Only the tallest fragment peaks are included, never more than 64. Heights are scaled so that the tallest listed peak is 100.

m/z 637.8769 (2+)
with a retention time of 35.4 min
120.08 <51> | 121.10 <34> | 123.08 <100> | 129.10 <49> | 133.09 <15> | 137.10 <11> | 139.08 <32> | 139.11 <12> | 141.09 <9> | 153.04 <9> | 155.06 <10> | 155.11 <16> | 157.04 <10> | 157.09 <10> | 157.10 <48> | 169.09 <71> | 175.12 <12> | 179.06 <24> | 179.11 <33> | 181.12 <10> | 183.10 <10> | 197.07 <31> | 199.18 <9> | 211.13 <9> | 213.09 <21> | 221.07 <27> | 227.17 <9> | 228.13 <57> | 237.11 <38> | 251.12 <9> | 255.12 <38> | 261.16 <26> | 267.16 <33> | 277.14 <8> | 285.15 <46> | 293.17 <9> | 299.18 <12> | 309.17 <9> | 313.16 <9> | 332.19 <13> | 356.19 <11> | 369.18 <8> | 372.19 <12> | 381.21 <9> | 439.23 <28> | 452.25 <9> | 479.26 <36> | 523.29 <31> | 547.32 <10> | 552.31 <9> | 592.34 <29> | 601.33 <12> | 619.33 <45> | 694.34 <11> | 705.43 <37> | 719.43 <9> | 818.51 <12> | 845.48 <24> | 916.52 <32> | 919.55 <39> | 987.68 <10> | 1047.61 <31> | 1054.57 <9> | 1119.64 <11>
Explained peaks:
- 120.08: imm F
- 129.10: a1
- 157.10: b1
- 228.13: b2
- 261.16: y2
- 285.15: b3
- 332.19: y3
- 356.19: b4
- 439.23: b5-H2O
- 479.26: y4
- 552.31: b6-H2O
- 592.34: y5
- 705.43: y6
- 818.51: y7
- 919.55: y8
- 1047.61: y10
Rank 1: (+43.01)-LAGATLLIFANK 0.99
Formula: C59H99N15O16 | Bond coverage: 10 of 11 | Taxon: Homo sapiens | Measured neutral mass: 1273.739 Da

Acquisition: Sample origin: Homo sapiens. Recorded for this sample: run type: fraction series; strain: HEK293; material: cells; fraction: 09. Proteolytic enzyme: trypsin. Which fragmentation method? HCD.